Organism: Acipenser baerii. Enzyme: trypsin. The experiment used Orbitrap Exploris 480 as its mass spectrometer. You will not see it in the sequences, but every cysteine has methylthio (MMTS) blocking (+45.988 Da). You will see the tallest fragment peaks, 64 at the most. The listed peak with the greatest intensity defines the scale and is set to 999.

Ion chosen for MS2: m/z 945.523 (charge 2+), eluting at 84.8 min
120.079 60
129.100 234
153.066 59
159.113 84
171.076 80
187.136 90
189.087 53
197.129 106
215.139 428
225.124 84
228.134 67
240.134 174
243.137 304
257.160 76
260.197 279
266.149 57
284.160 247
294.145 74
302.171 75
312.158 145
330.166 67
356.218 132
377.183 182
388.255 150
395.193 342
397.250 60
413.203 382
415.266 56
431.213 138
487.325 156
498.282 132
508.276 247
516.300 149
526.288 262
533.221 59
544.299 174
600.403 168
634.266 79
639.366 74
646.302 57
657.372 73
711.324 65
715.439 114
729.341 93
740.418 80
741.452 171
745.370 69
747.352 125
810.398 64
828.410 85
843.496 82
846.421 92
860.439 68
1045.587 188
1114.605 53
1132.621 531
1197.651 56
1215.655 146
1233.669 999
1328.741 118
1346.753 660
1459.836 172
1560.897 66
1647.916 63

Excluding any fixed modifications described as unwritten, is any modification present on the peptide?
No modifications to list.

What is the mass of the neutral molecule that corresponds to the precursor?
Evaluating 2 × (m/z − 1.00728) gives 1889.031 Da.

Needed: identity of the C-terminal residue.
Leucine or isoleucine, i.e. L/I.

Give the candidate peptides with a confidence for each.
1) ELSTLLTSTTQDLVQKL (high, 99%)

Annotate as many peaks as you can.
y11 1233.669
y12 1346.753
y10 1132.621
a2 215.139
b4-18 413.203
b2 243.137
y2 260.197
b5-18 526.288
y9 1045.587
b5 544.299
y13 1459.836
y5 600.403
y4 487.325
y3 388.255
a5 516.300
y11-18 1215.655
b3-18 312.158
b4 431.213
y12-18 1328.741
y6 715.439
b2-18 225.124
y7 843.496
b7-18 740.418
int. ST-18 171.076
int. QK 257.160
a3 302.171
b6-18 639.366
b3 330.166
int. VQ 228.134
y14 1560.897
y15 1647.916
y10-18 1114.605
int. ST 189.087

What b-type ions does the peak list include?
b2, b3, b4 and b5.

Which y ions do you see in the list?
y2, y3, y4, y5, y6, y7, y9, y10, y11, y12, y13, y14 and y15.

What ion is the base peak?
The signal at m/z 1233.669 corresponds to y11, namely the last 11 residues (TSTTQDLVQKL), charge 1+.